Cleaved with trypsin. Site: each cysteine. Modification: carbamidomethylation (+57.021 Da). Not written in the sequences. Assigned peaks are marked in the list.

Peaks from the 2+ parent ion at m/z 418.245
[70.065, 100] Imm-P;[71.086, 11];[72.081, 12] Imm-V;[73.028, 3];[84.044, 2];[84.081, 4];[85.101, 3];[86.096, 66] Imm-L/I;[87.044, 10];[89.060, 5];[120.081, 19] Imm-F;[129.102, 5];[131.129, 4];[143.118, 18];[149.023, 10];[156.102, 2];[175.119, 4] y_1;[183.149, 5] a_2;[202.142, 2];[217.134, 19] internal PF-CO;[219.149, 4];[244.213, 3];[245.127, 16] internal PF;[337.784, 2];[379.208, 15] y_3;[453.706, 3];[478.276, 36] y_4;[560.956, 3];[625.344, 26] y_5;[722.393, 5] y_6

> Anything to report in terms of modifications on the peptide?
No, none.

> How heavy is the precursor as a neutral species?
Multiplying (m/z − 1.00728) by 2 gives a neutral mass of 834.475 Da.

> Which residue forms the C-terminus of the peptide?
Arginine (R)

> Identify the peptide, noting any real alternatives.
LPFVFGR
Assignment confidence: high

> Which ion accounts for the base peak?
The signal at m/z 70.065 corresponds to Imm-P, namely the immonium ion of proline.